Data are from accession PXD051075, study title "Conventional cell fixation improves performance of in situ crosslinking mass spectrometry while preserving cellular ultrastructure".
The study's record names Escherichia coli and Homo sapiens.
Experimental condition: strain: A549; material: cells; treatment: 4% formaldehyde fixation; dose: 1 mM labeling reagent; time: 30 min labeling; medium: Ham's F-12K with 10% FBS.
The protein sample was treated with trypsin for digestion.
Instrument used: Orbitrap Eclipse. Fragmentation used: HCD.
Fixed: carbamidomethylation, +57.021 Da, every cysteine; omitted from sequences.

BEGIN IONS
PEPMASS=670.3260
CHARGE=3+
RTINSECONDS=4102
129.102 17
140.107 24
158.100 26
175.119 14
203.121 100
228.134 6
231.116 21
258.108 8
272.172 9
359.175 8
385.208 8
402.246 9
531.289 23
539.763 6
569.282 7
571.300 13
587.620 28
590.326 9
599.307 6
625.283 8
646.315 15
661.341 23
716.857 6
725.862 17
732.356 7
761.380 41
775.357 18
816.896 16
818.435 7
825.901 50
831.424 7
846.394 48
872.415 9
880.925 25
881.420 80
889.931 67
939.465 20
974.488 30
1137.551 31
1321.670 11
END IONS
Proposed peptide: MVQEAEK[+56.0262]YKAEDEVQR
Posterior probability: 90%
Other possibilities: none in contention
Modified residues: propionylation on K7
Formula: C85H137N23O31S
Theoretical neutral mass: 2007.9572 Da
Share of listed intensity explained: 81%
Backbone bonds with an ion: 14 of 15
Species: Homo sapiens
Precursor neutral mass: 2007.956 Da
Peak identities:
y1: 175.119
a2: 203.121
int. VQ: 228.134
b2: 231.116
int. QE: 258.108
b3: 359.175
int. AEK[+56.0262]: 385.208
y3: 402.246
y4: 531.289
y9^2+: 569.282
y5: 646.315
y10^2+: 661.341
y11-18^2+: 716.857
y11^2+: 725.862
y12^2+: 761.380
y6: 775.357
y13-18^2+: 816.896
y13^2+: 825.901
y7: 846.394
b7: 872.415
y14-18^2+: 880.925
y14-17^2+: 881.420
y14^2+: 889.931
y15^2+: 939.465
y8: 974.488
y9: 1137.551
y10: 1321.670